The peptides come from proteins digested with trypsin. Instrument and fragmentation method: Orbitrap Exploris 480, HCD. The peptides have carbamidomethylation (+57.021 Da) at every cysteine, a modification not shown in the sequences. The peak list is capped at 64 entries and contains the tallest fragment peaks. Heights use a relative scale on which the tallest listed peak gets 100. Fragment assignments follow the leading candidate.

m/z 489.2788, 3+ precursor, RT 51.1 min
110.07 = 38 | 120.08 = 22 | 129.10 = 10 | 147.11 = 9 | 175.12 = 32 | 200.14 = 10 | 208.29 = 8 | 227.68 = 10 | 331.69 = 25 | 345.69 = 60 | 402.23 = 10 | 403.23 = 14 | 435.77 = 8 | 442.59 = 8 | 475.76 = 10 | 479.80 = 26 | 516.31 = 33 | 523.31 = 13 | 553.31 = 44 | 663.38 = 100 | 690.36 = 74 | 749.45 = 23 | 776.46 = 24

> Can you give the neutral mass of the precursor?
A neutral mass of 1464.815 Da follows from (m/z − 1.00728) × 3.

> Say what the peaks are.
175.12 [y1 +R] | 403.23 [y3 +LD] | 516.31 [y4 +L] | 663.38 [y5 +F] | 776.46 [y6 +I] | 553.31 [b5] | 690.36 [b6 +H] | 345.69 [b6 2+] | 402.23 [b7 2+ +I] | 475.76 [b8 2+ +F] | 523.31 [b9-H2O 2+] | 110.07 [H immonium] | 120.08 [F immonium]

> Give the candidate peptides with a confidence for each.
RPEIGHIFLLDR [almost certain]

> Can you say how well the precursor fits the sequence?
The calculated m/z comes out at 489.2807, for an error of -3.8 ppm.